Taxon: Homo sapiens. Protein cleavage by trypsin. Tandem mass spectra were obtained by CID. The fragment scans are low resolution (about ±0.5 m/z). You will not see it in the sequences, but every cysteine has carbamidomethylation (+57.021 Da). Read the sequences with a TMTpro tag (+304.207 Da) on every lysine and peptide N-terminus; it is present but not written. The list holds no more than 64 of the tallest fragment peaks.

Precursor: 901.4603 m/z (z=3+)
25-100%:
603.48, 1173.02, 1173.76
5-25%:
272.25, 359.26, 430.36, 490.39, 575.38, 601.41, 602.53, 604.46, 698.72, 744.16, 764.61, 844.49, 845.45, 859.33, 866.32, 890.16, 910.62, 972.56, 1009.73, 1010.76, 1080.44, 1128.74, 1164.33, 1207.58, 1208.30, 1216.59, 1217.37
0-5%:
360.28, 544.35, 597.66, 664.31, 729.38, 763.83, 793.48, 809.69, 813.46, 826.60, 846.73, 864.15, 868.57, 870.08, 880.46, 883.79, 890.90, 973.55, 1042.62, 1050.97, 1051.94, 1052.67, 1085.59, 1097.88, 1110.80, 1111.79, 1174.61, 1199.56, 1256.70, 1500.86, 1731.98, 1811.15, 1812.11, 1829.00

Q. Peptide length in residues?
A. 22 residues.

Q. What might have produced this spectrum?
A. GQIPPLVTTDCMIQDQGNASPR
Reliability: secure, 99%

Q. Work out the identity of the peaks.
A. 272.25 [y2 +PR], 359.26 [y3 +S], 430.36 [y4 +A], 544.35 [y5 +N], 601.41 [y6 +G], 729.38 [y7 +Q], 844.49 [y8 +D], 972.56 [y9 +Q], 1085.59 [y10 +I], 1216.59 [y11 +M], 490.39 [b2 +GQ], 603.48 [b3 +I], 910.62 [b6 +PPL], 1009.73 [b7 +V], 1110.80 [b8 +T], 744.16 [b11(2+) +TDC], 809.69 [b12(2+) +M], 1080.44 [b17(2+)], 1173.02 [b19(2+) +NA], 575.38 [a3], 1207.58 [b20-H2O(2+) or b20-NH3(2+)], 360.28 [y3+i], 604.46 [b3+i], 845.45 [y8+i], 973.55 [y9+i], 1010.76 [b7+i]

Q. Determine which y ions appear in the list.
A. y2, y3, y4, y5, y6, y7, y8, y9, y10 and y11.